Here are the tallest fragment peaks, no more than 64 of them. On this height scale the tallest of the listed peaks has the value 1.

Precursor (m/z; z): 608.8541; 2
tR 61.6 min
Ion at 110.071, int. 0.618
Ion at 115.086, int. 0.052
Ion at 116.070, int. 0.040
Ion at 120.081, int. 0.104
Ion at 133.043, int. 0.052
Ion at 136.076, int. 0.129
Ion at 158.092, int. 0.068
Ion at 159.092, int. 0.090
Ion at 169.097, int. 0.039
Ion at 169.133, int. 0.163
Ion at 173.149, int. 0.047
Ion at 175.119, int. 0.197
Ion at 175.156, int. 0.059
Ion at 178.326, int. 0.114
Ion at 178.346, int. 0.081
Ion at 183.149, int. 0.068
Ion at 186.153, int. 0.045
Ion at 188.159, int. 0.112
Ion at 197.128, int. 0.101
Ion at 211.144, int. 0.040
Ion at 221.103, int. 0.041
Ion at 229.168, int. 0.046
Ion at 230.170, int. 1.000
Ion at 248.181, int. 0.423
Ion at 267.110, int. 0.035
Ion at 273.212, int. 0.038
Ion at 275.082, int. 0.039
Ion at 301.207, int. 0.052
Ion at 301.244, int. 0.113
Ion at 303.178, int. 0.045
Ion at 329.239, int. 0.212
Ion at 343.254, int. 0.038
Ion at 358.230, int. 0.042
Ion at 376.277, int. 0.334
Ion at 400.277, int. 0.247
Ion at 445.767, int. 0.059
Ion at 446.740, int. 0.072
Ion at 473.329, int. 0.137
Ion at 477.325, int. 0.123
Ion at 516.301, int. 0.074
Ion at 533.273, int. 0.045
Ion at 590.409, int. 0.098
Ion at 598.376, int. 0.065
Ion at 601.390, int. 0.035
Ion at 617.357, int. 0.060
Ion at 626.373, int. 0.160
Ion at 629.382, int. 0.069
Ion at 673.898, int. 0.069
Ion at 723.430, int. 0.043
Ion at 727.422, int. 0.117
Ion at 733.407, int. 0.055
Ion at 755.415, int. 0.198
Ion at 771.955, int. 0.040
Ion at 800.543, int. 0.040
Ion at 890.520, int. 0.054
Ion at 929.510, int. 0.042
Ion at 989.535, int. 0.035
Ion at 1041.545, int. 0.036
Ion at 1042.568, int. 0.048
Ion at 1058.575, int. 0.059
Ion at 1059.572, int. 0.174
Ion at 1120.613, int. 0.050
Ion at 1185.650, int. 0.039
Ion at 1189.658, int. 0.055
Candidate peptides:
  (+229.16)-AGASLWGGLR (fairly confident)
Molecular formula: C52[13C]4H90N15[15N]O14
Calculated mass: 1215.6927 Da
Error: +0.8 ppm
Intensity explained: 24%
Cleavages seen: 6 of 9
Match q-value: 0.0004
Source protein: Integrin alpha-5 (ITGA5, P08648)
Location: 739-748
Stretches of unproven order: A3-S4, W6-G8
Identified fragments:
230.170  whole tag
175.119  y1
159.092  W immonium
516.301  b4
629.382  b5
158.092  y1-NH3
301.207  b1
929.510  b8
358.230  b2
273.212  a1
601.390  a5

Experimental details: The sample under study is from Homo sapiens. Proteins were cut into peptides with trypsin. Spectra were recorded on TripleTOF 5600 using HCD fragmentation.